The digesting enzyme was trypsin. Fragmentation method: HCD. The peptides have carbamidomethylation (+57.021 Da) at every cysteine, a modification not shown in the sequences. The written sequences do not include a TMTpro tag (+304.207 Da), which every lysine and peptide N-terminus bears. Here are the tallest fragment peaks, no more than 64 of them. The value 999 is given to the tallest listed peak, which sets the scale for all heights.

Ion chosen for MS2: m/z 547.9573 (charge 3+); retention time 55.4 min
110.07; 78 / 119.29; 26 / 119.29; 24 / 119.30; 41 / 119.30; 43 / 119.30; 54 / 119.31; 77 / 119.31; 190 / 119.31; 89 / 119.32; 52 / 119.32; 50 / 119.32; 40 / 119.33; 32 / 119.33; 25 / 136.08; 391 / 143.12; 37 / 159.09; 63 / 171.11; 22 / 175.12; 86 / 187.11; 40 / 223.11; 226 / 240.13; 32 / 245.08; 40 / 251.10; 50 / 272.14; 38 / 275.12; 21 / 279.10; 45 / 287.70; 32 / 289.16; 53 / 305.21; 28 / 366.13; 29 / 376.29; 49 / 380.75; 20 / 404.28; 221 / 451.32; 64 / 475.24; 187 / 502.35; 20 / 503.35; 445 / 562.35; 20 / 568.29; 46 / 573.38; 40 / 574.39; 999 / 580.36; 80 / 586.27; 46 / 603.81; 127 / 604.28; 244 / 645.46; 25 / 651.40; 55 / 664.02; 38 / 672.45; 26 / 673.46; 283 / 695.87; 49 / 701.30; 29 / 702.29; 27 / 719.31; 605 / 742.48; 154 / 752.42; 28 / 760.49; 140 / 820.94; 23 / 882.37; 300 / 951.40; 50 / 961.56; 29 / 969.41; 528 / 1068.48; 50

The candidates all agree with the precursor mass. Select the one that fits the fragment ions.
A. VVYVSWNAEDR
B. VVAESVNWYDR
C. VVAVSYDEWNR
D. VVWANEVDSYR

(C)
The b and y ion matches total 3 for A, 5 for B, 13 for C and 3 for D.

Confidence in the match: 0.99
Peak identities: 175.12 is y1; 289.16 is y2; 475.24 is y3; 604.28 is y4; 719.31 is y5; 882.37 is y6; 969.41 is y7; 1068.48 is y8; 404.28 is b1; 503.35 is b2; 574.39 is b3; 673.46 is b4; 760.49 is b5; 272.14 is y2-NH3; 586.27 is y4-H2O; 701.30 is y5-H2O; 702.29 is y5-NH3; 951.40 is y7-H2O; 742.48 is b5-H2O; 376.29 is a1; 645.46 is a4; 143.12 is int VA-CO; 171.11 is int VA; 187.11 is int VS; 223.11 is int SY-CO; 245.08 is int DE; 251.10 is int SY; 279.10 is int YD; 366.13 is int SYD; 136.08 is imm. Y; 159.09 is imm. W; 305.21 is tag ion